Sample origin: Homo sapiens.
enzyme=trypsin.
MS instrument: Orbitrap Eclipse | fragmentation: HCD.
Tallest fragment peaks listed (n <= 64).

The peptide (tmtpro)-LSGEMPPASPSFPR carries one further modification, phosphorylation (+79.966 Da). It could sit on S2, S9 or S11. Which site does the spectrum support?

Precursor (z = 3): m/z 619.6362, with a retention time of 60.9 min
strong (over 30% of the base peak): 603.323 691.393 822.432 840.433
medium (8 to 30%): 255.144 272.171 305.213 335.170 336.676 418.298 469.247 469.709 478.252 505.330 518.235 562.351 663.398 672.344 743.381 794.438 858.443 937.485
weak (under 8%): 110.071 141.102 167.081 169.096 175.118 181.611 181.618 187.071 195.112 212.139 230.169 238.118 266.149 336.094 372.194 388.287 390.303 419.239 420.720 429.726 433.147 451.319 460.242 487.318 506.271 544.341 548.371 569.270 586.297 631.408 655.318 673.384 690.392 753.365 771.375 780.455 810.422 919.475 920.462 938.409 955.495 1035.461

The modification sits at S9, so the peptide is (tmtpro)-LSGEMPPAS(ph)PSFPR. S9 fits y4 at 506.271 and y5 at 603.323; the alternative, S11, fails to. Evidence: y9++ at 518.235, b4 at 691.393 and b5 at 822.432. Fits S9. Does not fit S2.

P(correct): 0.99
Fragment matches: 175.12 (y1), 272.17 (y2), 419.24 (y3), 506.27 (y4), 603.32 (y5), 938.41 (y8), 469.71 (y8++), 1035.46 (y9), 518.24 (y9++), 418.30 (b1), 505.33 (b2), 562.35 (b3), 691.39 (b4), 822.43 (b5), 255.14 (y2-NH3), 586.30 (y5-NH3), 672.34 (y6-H3PO4), 336.68 (y6-H3PO4++), 743.38 (y7-H3PO4), 372.19 (y7-H3PO4++), 840.43 (y8-H3PO4), 420.72 (y8-H3PO4++), 937.49 (y9-H3PO4), 469.25 (y9-H3PO4++), 487.32 (b2-H2O), 544.34 (b3-H2O), 673.38 (b4-H2O), 390.30 (a1), 663.40 (a4), 794.44 (a5), 141.10 (internal-PA-CO), 169.10 (internal-PA), 187.07 (internal-GE), 195.11 (internal-PP), 266.15 (internal-PPA), 336.09 (internal-PAS(ph)), 433.15 (internal-PPAS(ph)), 305.21 (tag ion)